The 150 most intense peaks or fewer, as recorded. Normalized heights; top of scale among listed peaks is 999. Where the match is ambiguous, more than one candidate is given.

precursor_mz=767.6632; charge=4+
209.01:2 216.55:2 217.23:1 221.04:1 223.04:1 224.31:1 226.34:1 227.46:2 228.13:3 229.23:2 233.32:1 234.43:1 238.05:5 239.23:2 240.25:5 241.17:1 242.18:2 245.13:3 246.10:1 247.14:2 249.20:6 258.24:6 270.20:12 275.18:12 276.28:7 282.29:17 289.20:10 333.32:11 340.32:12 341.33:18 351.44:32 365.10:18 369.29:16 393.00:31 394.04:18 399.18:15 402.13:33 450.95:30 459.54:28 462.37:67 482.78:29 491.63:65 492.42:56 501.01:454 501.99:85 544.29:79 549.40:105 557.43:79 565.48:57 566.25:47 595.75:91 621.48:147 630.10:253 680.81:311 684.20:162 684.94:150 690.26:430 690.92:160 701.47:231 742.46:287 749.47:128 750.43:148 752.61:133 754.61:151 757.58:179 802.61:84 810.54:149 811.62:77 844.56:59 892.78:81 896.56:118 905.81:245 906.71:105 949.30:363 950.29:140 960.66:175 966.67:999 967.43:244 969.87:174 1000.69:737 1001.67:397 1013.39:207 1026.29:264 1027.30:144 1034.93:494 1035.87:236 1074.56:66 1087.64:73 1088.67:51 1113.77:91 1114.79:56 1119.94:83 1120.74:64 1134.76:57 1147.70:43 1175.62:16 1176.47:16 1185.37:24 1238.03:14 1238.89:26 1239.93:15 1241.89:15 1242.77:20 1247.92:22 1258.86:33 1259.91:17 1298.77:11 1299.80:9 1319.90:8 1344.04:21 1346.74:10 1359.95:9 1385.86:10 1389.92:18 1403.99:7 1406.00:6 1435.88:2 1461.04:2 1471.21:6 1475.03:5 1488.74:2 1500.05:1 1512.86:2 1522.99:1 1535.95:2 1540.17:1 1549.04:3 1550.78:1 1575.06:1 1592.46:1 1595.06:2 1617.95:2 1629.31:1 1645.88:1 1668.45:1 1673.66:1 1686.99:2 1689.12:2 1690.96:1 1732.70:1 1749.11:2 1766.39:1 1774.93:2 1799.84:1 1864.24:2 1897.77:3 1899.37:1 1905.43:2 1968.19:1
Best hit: unidentified
Observed mass: 3066.624 Da

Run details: Organisms in this study: Homo sapiens and Mus musculus. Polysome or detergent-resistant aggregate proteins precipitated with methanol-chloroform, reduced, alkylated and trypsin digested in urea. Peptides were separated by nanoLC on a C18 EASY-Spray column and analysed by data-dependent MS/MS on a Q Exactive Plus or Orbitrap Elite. Experimental condition: method: CID, ion trap MS/MS peak list (MaxQuant). Peptides were generated by digestion with trypsin. MS2 resolution: low (0.5 m/z tolerance).